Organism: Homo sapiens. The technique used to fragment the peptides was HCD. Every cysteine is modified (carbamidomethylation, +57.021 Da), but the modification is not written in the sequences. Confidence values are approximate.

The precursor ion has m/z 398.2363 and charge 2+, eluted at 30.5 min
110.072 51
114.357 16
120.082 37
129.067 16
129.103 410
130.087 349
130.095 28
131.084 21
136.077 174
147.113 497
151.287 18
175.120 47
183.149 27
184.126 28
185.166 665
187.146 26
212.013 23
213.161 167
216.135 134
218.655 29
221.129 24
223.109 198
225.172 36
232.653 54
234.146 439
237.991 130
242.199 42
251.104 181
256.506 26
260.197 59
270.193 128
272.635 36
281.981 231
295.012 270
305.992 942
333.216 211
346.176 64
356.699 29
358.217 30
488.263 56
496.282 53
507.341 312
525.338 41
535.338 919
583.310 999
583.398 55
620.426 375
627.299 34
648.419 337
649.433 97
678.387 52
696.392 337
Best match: VLSYVSK (almost certain)
Molecular formula: C37H62N8O11 | Share of listed intensity explained: 51% | Cleavages seen: 6 of 6 | Protein match: COP9 signalosome complex subunit 1 (GPS1, Q13098) | Position in protein: 218-224 | Species: Homo sapiens | Stretches of unproven order: none
Assigned peaks:
- 147.113: y1
- 234.146: y2
- 333.216: y3
- 496.282: y4
- 583.310: y5
- 696.392: y6
- 213.161: b2
- 129.103: y1-H2O
- 130.087: y1-NH3
- 216.135: y2-H2O
- 678.387: y6-H2O
- 185.166: a2
- 223.109: internal SY-CO
- 251.104: internal SY
- 136.077: immonium Y